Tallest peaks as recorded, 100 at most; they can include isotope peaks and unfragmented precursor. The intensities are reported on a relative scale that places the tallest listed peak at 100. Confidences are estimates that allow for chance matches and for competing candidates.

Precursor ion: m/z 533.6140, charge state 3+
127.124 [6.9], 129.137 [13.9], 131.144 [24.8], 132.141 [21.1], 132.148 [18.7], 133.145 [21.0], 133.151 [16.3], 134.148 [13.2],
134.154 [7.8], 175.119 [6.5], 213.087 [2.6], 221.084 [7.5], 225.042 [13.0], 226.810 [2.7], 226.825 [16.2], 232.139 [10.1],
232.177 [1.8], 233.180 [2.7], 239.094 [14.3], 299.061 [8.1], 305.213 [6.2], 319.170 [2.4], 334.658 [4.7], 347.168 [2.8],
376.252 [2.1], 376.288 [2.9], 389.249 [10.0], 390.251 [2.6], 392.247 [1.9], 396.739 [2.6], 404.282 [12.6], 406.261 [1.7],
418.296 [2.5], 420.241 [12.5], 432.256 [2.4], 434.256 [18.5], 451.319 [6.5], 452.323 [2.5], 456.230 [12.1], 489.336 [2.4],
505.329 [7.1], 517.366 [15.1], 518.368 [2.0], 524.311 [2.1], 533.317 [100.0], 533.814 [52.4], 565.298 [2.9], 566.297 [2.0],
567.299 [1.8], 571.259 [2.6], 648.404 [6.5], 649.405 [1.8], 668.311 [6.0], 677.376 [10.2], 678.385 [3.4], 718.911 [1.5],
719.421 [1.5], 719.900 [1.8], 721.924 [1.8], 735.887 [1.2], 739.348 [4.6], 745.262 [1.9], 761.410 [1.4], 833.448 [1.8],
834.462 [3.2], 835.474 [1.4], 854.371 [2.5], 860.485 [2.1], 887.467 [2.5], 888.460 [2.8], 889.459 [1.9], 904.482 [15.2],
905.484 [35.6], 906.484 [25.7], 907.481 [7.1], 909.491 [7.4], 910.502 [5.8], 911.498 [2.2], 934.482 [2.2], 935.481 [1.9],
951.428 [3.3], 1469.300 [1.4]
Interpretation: (tmtpro)-VIMPDAPDHGSR (confidence 0.99)
Mods: a TMTpro tag on the N-terminus
Precursor error: -0.3 ppm
Explained intensity: 34%
Backbone bonds with an ion: 10 of 11
Observed mass: 1597.820 Da
What each peak is:
m/z 127.124: reporter ion
m/z 129.137: reporter ion
m/z 131.144: reporter ion
m/z 132.141: reporter ion
m/z 132.148: reporter ion
m/z 133.145: reporter ion
m/z 133.151: reporter ion
m/z 134.148: reporter ion
m/z 134.154: reporter ion
m/z 175.119: y1
m/z 305.213: cleaved tag
m/z 319.170: y3
m/z 334.658: y6++
m/z 376.288: a1
m/z 404.282: b1
m/z 456.230: y4
m/z 517.366: b2
m/z 518.368: b2 iso1
m/z 571.259: y5
m/z 648.404: b3
m/z 649.405: b3 iso1
m/z 668.311: y6
m/z 739.348: y7
m/z 854.371: y8
m/z 860.485: b5
m/z 951.428: y9

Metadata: The proteins had been digested by trypsin. Instrument | Orbitrap Fusion Lumos.